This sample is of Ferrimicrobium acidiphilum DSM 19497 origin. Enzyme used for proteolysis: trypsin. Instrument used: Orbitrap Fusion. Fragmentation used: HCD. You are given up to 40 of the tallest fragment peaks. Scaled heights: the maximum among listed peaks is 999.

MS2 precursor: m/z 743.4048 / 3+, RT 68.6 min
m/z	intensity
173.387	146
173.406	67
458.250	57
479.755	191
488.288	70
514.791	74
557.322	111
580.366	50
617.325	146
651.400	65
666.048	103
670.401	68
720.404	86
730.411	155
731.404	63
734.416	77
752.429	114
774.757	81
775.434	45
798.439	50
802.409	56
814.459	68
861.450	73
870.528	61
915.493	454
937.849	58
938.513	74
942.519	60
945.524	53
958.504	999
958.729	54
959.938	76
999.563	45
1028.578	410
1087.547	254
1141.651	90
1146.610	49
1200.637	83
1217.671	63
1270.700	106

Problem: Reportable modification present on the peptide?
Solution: Modifications to report: none.

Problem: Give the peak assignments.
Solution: 488.288 y4; 617.325 y5 +E; 730.411 y6 +I; 861.450 y7 +M; 958.504 y8 +P; 479.755 y8++; 1087.547 y9 +E; 1200.637 y10 +I; 752.429 b7; 915.493 b8 +Y; 458.250 b8++; 1028.578 b9 +L; 514.791 b9++; 1141.651 b10 +I; 1270.700 b11 +E; 734.416 b7-H2O

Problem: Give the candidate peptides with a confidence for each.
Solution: IIHSSTLYLIEPMIELAER (secure, 99%)

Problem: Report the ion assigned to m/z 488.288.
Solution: The ion observed at m/z 488.288 is y4. It represents the last 4 residues (LAER), charge 1+.